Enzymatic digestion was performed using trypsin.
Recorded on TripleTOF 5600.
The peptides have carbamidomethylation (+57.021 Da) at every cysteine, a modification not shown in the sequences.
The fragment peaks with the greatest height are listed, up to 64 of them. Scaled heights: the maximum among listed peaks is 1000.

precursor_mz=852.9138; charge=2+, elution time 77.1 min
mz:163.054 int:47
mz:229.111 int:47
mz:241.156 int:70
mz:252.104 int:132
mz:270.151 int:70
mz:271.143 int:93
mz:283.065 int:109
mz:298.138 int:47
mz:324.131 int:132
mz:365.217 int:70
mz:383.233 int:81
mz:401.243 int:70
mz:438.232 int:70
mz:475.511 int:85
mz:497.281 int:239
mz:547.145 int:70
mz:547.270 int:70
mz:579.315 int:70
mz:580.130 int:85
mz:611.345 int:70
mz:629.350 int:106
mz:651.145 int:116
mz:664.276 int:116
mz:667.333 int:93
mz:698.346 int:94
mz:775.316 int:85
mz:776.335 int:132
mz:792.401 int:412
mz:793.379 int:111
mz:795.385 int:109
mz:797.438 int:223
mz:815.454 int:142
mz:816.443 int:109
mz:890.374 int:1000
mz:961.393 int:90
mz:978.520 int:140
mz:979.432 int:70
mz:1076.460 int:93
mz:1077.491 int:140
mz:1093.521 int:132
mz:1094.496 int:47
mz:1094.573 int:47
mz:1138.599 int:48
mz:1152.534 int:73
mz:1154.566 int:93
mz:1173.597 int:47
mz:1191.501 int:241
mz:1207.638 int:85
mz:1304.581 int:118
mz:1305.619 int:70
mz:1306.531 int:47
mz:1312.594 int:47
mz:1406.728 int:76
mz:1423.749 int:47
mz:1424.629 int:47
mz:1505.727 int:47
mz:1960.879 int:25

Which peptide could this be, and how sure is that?
VTSIIDSVPES(+79.97)PQRP
Est. probability: 99%

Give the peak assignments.
497.281 (y4), 664.276 (y5), 890.374 (y7), 1076.460 (y9), 1191.501 (y10), 1304.581 (y11), 401.243 (b4), 629.350 (b6), 815.454 (b8), 1305.619 (b12), 795.385 (b14(2+)), 775.316 (y6-18), 792.401 (y7-98), 1093.521 (y10-98), 547.270 (y10-98(2+)), 1406.728 (y13-98), 383.233 (b4-18), 611.345 (b6-18), 797.438 (b8-18), 1207.638 (b12-98)

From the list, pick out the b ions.
b4, b6, b8, b12 and b14.

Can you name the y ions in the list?
y4, y5, y7, y9, y10 and y11.

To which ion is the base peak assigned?
Ion: y7. m/z: 890.374. Corresponds to the last 7 residues (PESPQRP), charge 1+.

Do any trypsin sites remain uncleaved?
Count: 0.